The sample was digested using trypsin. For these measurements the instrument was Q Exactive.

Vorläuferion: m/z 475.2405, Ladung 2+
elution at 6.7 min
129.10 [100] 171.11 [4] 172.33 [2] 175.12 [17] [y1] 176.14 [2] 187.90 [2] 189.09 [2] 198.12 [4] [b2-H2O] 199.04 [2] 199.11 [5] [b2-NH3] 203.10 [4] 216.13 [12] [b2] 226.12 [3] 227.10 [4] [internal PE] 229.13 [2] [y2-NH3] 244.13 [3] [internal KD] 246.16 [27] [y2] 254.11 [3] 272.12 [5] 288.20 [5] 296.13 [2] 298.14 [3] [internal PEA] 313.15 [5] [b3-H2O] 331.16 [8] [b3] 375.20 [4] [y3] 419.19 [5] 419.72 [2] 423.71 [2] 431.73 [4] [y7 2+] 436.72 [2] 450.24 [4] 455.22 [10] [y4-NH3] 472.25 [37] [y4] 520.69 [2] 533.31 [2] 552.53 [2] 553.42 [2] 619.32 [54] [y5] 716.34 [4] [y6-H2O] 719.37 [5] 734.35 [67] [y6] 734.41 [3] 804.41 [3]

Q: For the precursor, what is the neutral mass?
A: Multiplying (m/z − 1.00728) by 2 gives a neutral mass of 948.466 Da.

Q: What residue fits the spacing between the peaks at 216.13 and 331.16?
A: Gap of 115.03 observed, consistent with residue mass 115.03 for aspartate (D).

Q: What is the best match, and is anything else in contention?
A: SKDFPEAR
Estimated confidence: 0.99
Lower-ranked matches: nothing close

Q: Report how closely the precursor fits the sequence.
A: The m/z should be 475.2405 in theory, so the error is -0.1 ppm.

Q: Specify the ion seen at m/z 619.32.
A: m/z 619.32 is assigned as y5, that is, the last 5 residues (FPEAR), charge 1+.

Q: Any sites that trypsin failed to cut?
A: Missed sites: 1, after K2.